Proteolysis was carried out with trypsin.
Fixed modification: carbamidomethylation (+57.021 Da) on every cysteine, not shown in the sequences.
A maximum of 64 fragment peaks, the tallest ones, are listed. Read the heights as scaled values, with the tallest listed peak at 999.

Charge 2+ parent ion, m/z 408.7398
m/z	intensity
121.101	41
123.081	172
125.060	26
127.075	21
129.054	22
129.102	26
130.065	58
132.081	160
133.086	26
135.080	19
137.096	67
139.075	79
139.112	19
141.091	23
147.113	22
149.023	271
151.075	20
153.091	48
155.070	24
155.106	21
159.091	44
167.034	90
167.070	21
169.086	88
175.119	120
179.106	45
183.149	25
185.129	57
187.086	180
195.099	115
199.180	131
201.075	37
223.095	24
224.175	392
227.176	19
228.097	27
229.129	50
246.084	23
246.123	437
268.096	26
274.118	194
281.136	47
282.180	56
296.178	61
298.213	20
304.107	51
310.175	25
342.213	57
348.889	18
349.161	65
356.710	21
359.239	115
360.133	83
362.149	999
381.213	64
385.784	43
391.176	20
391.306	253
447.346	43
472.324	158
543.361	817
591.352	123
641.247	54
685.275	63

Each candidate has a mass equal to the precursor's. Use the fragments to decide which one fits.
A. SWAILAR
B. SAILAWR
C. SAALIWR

It is A, SWAILAR. Per candidate, the matched b and y ions number 5 for A, 1 for B and 1 for C.

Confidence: fairly high, 90%
Labelled peaks: y1 = 175.119; y3 = 359.239; y4 = 472.324; y5 = 543.361; b2 = 274.118; y2-NH3 = 229.129; y3-NH3 = 342.213; y6-NH3²⁺ = 356.710; a2 = 246.123; AIL internal = 298.213; imm. W = 159.091